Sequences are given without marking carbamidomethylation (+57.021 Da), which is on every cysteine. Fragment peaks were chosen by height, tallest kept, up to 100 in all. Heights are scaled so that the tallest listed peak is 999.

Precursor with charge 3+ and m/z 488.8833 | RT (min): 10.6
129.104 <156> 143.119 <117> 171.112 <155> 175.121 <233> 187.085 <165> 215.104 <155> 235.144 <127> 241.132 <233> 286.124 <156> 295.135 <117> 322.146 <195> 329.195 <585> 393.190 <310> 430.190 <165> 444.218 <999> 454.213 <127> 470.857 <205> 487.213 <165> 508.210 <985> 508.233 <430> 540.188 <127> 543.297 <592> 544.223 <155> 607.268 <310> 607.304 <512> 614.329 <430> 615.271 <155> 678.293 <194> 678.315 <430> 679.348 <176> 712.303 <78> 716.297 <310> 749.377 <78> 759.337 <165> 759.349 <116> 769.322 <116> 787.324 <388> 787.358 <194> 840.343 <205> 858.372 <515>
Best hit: GDKEGGDGAAVDAM[Oxidation]R
Est. probability: 99%
Molecular formula: C56H93N19O25S
Error: -2.0 ppm
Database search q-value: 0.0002
Neutral mass: 1463.628 Da
Peak assignments: y(4)-CH4SO = 444.218 | y(4) = 508.210 | y(3)-CH4SO = 329.195 | b(10) = 858.372 | y(6) = 678.315 | b(9) = 787.324 | y(3) = 393.190 | b(8) = 716.297 | y(1) = 175.121 | b(10)-H2O = 840.343 | b(4) = 430.190 | b(5) = 487.213 | b(9)-H2O = 769.322

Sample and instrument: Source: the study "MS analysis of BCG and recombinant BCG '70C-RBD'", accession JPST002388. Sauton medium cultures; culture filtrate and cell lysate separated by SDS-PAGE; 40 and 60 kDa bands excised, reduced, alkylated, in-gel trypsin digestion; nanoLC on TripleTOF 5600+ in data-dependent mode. Proteins were cut into peptides with trypsin. Spectra were acquired on TripleTOF 5600.